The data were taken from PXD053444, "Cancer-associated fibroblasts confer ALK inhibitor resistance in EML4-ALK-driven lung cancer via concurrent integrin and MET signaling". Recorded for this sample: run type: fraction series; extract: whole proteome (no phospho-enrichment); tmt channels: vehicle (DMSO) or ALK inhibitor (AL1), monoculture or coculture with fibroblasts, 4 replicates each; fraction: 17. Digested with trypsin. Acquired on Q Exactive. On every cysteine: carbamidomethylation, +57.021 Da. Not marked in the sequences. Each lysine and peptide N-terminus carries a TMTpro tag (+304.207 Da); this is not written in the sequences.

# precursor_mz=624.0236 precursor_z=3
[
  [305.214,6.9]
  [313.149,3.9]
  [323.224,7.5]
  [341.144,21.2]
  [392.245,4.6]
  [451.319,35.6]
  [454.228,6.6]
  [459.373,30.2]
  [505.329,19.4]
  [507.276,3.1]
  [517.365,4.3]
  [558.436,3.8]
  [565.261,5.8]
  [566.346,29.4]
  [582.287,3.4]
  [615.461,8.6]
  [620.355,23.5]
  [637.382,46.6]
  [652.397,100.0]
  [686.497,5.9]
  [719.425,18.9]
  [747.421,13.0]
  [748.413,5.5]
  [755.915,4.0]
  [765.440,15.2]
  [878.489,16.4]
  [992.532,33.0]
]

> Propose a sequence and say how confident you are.
SLFPENLQADK, probability 0.99

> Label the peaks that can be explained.
305.214 -> intact tag, 341.144 -> internal PEN, 392.245 -> b1, 451.319 -> y1, 454.228 -> internal PENL, 505.329 -> b2, 566.346 -> y2, 582.287 -> internal PENLQ, 620.355 -> y3-NH3, 637.382 -> y3, 652.397 -> b3, 748.413 -> y4-NH3, 765.440 -> y4, 878.489 -> b5, 992.532 -> b6